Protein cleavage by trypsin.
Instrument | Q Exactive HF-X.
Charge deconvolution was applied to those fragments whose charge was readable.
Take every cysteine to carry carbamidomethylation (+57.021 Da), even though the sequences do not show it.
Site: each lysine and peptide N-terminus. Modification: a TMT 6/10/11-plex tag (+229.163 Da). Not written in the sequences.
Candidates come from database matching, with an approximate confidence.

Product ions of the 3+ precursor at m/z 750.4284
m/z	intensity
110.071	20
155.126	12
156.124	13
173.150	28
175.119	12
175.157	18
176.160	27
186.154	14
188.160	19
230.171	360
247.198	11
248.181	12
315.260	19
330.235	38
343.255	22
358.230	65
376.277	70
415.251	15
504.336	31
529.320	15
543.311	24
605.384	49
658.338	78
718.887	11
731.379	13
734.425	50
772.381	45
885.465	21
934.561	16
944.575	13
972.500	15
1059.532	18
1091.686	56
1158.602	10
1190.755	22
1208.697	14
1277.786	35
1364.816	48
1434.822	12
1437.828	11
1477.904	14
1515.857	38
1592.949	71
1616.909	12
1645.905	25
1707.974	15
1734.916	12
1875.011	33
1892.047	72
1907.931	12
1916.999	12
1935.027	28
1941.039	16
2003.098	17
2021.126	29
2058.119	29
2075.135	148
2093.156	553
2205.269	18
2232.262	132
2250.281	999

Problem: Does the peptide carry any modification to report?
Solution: No, nothing to report.

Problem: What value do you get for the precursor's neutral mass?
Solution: 2248.263 Da, where the mass equals 3 times (m/z − 1.00728).

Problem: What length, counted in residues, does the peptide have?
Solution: The peptide has 14 residues.

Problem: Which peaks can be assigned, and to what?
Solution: whole tag 230.171 | a1 330.235 | b1 358.230 | y1 376.277 | b2 415.251 | y2 504.336 | b3 543.311 | y3 605.384 | b4 658.338 | y4 734.425 | b5 772.381 | b6 885.465 | b7 972.500 | b8 1059.532 | y5 1091.686 | b9 1158.602 | y6 1190.755 | y7 1277.786 | y8 1364.816 | y9 1477.904 | b10 1515.857 | y13 1892.047

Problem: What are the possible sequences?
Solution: QGQDNLSSVKETQK
Conf.: 0.99

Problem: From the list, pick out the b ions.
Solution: b1, b2, b3, b4, b5, b6, b7, b8, b9 and b10.

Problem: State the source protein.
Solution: Endoplasmic reticulum resident protein 29 (ERP29, P30040), residues 183 to 196.

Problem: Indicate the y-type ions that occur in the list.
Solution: y1, y2, y3, y4, y5, y6, y7, y8, y9 and y13.

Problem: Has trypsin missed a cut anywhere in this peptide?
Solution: The sequence shows 1: after K10.